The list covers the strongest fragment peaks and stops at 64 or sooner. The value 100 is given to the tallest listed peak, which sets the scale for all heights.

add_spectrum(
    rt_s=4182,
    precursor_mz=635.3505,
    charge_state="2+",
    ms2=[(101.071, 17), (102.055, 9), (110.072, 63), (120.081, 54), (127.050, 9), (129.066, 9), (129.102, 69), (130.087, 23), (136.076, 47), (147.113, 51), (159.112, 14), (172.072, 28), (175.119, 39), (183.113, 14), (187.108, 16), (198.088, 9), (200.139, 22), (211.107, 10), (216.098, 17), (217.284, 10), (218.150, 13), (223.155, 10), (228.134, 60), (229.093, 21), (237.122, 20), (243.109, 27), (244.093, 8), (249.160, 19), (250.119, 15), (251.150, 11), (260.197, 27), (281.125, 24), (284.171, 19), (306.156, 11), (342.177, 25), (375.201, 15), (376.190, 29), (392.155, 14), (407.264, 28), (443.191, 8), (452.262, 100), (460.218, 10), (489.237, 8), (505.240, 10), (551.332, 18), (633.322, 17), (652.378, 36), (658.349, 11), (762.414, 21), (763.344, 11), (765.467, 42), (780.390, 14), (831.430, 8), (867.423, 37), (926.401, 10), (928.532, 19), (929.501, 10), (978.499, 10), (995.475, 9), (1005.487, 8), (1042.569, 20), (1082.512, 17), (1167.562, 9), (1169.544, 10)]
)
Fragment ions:
147.113: y1
284.171: y2
452.262: y4
551.332: y5
652.378: y6
765.467: y7
928.532: y8
1042.569: y9
228.134: b2
342.177: b3
505.240: b4
129.102: y1-H2O
130.087: y1-NH3
211.107: b2-NH3
200.139: a2
229.093: int NN
306.156: int PAH
392.155: int NNY
110.072: H immonium
136.076: Y immonium
Peptide candidates:
- INNYLTVPAHK (very strong)
PTMs: none
Formula: C58H92N16O16
Error: -1.0 ppm
Share of listed intensity explained: 49%
Bond coverage: 8 of 10
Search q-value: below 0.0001
From protein: Sodium/hydrogen exchanger 1 (SLC9A1, P19634)
Location: 680-690
Taxon: Homo sapiens
Stretches of unproven order: I1-N2, P8-A9
Probably co-isolated: VSSQSFSEIER (2+, m/z 634.81): y1 175.119, b2 187.108, y5 633.322, y6 780.390, y7 867.423, y8 995.475, y9 1082.512, y10 1169.544

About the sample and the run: Species of origin: Homo sapiens. The sample: material: brain tissue; clinical group: idiopathic Parkinson's disease. The digestion used trypsin. Peptides were fragmented with HCD and the spectra were recorded on Q Exactive HF.